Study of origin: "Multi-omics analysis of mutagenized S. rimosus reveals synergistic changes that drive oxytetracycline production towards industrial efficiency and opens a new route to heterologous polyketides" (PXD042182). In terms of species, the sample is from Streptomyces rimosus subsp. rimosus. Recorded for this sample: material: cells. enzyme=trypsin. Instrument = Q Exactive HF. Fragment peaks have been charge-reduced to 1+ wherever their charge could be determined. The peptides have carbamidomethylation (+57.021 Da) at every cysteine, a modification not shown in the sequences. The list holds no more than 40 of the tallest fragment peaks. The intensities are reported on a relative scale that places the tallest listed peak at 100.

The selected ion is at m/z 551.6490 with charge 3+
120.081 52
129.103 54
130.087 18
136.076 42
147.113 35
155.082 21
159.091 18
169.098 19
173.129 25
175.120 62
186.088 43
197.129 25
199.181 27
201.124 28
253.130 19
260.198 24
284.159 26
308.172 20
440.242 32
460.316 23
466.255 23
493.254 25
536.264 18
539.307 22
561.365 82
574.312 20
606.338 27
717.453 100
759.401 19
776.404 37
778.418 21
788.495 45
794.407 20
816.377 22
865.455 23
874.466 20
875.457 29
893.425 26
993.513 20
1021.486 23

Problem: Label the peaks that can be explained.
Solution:
- y1 +K, 147.113
- y2 +I, 260.198
- y4 +SL, 460.316
- y5 +T, 561.365
- y7 +GV, 717.453
- y8 +A, 788.495
- b2 +AN, 186.088
- b5 +LGH, 493.254
- b6 +L, 606.338
- b9 +STA, 865.455
- b11 +AG, 993.513
- y1-H2O, 129.103
- y1-NH3, 130.087
- b8-H2O, 776.404
- internal LS-CO, 173.129
- internal LS, 201.124
- internal LGH, 308.172

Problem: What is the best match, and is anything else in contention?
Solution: ANLGHLSTAAGVTSLIK (prob. 99%)

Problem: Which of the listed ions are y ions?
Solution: y1, y2, y4, y5, y7 and y8.

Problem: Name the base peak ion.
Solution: Peak m/z 717.453 -> y7: the last 7 residues (GVTSLIK), charge 1+.

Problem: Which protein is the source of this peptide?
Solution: Phthiocerol/phenolphthiocerol synthesis polyketide synthase type I PpsE (ppsE3, A0ABY3ZBR3), residues 366 to 382.

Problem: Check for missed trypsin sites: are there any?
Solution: No.